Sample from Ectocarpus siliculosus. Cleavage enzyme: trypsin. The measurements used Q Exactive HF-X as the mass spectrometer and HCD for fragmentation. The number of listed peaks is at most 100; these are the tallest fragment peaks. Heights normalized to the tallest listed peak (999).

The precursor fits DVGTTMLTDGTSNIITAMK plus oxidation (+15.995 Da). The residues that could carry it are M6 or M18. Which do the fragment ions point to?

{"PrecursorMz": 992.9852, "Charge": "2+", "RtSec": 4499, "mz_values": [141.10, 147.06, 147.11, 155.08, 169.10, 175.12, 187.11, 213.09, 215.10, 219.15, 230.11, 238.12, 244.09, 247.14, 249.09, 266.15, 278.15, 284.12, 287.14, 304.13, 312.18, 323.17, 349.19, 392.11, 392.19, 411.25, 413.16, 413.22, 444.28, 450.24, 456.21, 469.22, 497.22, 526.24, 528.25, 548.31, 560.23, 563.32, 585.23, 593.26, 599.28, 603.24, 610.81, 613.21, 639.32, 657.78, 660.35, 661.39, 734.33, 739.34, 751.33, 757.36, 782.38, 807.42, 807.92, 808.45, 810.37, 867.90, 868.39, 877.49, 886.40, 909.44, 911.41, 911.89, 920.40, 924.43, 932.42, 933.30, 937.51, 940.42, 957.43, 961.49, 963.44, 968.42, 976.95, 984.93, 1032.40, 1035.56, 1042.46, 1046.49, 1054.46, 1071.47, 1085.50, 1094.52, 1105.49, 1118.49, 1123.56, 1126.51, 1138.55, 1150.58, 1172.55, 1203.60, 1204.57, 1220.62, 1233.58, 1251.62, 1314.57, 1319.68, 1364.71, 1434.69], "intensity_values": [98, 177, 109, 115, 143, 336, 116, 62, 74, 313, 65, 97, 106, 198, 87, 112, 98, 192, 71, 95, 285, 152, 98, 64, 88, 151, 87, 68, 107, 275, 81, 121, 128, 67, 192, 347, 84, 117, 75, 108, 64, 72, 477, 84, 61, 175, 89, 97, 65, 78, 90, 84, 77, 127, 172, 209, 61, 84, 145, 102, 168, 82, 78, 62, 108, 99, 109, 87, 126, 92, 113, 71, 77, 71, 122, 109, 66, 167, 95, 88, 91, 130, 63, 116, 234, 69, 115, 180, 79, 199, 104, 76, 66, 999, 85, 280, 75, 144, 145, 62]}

With the modification on M6 there is a fit to y4 at 450.24, y11 at 1150.58 and y12 at 1251.62; with it on M18 there is not. site: M6 | peptide: DVGTTM[Oxidation]LTDGTSNIITAMK.

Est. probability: 99%
Identified fragments: 147.11 [y1], 187.11 [a2], 215.10 [b2], 278.15 [y2], 349.19 [y3], 450.24 [y4], 456.21 [b5-H2O], 563.32 [y5], 603.24 [b6-H2O], 734.33 [b7], 877.49 [y8], 1035.56 [y10], 1150.58 [y11], 1251.62 [y12], 1364.71 [y13]